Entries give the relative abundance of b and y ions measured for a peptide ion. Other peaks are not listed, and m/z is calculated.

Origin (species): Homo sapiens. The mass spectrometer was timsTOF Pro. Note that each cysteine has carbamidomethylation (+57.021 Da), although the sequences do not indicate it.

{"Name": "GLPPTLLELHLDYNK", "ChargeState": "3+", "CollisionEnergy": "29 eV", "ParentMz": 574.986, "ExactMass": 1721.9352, "mz": [539.246, 652.330, 679.869, 728.396, 776.922, 1071.620], "intensity": [495, 595, 479, 999, 660, 669], "ann": ["y4", "y5", "y11(2+)", "y12(2+)", "y13(2+)", "b10"]}

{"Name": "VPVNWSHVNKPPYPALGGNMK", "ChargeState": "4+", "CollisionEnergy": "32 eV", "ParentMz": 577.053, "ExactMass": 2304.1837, "mz": [278.153, 392.196, 449.218, 506.239, 572.795, 596.319, 619.323, 683.351, 690.360, 743.398, 787.413, 820.410, 855.443, 948.483, 950.476, 1144.582], "intensity": [962, 759, 802, 547, 525, 510, 605, 357, 678, 868, 423, 663, 620, 226, 539, 999], "ann": ["y2", "y3", "y4", "y5", "y11(2+)", "b5", "y6", "b6", "y7", "y14(2+)", "y8", "b7", "y16(2+)", "y17(2+)", "y9", "y11"]}

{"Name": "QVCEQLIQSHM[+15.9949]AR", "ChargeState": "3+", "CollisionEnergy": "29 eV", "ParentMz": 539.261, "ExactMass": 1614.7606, "mz": [429.716, 486.258, 517.208, 530.250, 614.809, 617.282, 685.813, 745.341, 758.350, 858.425], "intensity": [895, 903, 887, 607, 999, 839, 975, 759, 336, 647], "ann": ["y7(2+)", "y8(2+)", "b4", "y4", "y10(2+)", "y5", "b11(2+)", "y6", "b6", "y7"]}

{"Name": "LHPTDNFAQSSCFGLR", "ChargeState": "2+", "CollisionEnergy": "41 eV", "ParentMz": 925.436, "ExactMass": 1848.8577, "mz": [652.324, 678.321, 896.426, 954.446, 1025.483], "intensity": [172, 999, 796, 843, 656], "ann": ["y5", "b6", "b8", "y8", "y9"]}

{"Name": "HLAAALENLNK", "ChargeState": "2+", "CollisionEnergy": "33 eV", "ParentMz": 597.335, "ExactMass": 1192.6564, "mz": [261.156, 322.187, 464.262, 488.283, 577.346, 617.325, 706.388, 730.409, 801.446, 820.431, 872.484, 933.515, 943.521, 1047.558, 1056.605], "intensity": [729, 360, 322, 450, 265, 544, 455, 606, 355, 294, 99, 270, 999, 365, 473], "ann": ["y2", "b3", "b5", "y4", "b6", "y5", "b7", "y6", "y7", "b8", "y8", "b9", "y9", "b10", "y10"]}

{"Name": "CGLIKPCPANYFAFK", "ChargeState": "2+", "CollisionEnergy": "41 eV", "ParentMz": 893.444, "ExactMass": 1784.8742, "mz": [331.143, 365.218, 444.228, 572.323, 1214.566, 1421.670, 1492.708], "intensity": [715, 999, 917, 532, 779, 385, 376], "ann": ["b3", "y3", "b4", "b5", "y10", "b12", "b13"]}

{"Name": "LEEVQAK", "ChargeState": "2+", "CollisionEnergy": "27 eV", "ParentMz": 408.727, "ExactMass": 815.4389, "mz": [218.150, 243.134, 346.208, 445.277, 471.245, 574.320, 703.362], "intensity": [447, 386, 981, 710, 815, 999, 955], "ann": ["y2", "b2", "y3", "y4", "b4", "y5", "y6"]}

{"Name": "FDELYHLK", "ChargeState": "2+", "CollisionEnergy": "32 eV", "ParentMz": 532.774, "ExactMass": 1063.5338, "mz": [260.197, 392.145, 397.256, 560.319, 673.403, 802.446, 917.473], "intensity": [969, 487, 920, 695, 999, 384, 378], "ann": ["y2", "b3", "y3", "y4", "y5", "y6", "y7"]}